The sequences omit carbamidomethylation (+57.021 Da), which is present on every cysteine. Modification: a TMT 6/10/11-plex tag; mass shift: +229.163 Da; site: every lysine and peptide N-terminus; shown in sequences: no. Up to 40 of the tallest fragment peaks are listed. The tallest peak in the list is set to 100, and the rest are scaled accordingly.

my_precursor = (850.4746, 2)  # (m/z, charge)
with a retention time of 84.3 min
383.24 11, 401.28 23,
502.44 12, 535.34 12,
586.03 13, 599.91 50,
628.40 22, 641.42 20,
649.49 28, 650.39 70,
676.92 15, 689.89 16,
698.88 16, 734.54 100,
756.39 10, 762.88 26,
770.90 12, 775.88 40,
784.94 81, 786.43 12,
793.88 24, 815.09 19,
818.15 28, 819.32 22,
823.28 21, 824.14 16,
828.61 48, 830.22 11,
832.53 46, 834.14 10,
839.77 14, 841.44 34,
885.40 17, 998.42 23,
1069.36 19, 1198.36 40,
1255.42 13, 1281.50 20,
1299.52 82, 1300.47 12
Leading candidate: QRLEEIAETPATI, almost certain, 99%
Theoretical neutral mass: 1698.9355 Da | Explained intensity: 57% | Cleavages seen: 9 of 12 | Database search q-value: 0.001 | Protein: Ras association domain-containing protein 2 (RASSF2, P50749) | Position in protein: 314-326 | Taxon: Homo sapiens
Ion assignments: 401.28 = y4; 815.09 = y8; 756.39 = b4; 885.40 = b5 +E; 998.42 = b6 +I; 1069.36 = b7 +A; 535.34 = b7^2; 1198.36 = b8 +E; 599.91 = b8^2; 1299.52 = b9 +T; 650.39 = b9^2; 698.88 = b10^2 +P; 734.54 = b11^2 +A; 784.94 = b12^2 +T; 1281.50 = b9-H2O; 841.44 = precursor-H2O^2; 1300.47 = b9 iso1

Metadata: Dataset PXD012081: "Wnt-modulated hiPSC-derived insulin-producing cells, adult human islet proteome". The sample under study is from Homo sapiens. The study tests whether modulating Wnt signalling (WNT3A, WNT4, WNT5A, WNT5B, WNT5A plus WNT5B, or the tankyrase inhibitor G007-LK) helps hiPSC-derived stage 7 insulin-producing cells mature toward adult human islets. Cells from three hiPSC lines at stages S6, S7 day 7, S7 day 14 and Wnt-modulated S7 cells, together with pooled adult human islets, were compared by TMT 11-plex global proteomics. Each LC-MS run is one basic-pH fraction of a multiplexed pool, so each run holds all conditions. Sample details: run type: fraction series; material: hiPSC-derived pancreatic endocrine cells and adult pancreatic islets (mixed in TMT pool); extract: basic pH reversed-phase peptide fraction. Digested with trypsin. MS2 spectra: CID, acquired on Orbitrap Fusion. Fragment masses are of low resolution, good to about 0.5 m/z.